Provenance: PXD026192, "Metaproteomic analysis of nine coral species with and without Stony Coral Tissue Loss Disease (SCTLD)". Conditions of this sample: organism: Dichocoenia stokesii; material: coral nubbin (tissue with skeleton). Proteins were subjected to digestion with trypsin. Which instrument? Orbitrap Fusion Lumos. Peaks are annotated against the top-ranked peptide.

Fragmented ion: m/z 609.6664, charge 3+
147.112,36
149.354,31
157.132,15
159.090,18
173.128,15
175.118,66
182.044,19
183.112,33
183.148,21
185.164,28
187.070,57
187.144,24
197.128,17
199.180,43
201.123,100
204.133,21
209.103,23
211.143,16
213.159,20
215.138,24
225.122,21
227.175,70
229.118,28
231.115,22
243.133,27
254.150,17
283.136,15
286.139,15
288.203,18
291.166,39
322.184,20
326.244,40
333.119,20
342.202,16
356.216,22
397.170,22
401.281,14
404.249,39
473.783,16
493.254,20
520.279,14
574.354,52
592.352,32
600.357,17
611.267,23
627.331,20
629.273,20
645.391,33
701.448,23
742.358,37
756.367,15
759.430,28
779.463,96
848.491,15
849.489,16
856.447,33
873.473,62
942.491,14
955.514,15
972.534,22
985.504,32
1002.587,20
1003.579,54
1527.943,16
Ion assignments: y1 at 147.112; y2 at 204.133; y3 at 291.166; y4 at 404.249; y6 at 574.354; y7 at 645.391; y8 at 759.430; y9 at 873.473; y10 at 972.534; b2 at 229.118; b3 at 286.139; b6 at 629.273; b7 at 742.358; y9-NH3 at 856.447; y10-NH3 at 955.514; b4-H2O at 397.170; b6-H2O at 611.267; a2 at 201.123; internal ILV at 326.244; internal DIL at 342.202
Rank 1: EVGEVDILVNNAGILSGK 99%
Molecular formula: C79H135N21O28; Calculated monoisotopic mass: 1825.9785 Da; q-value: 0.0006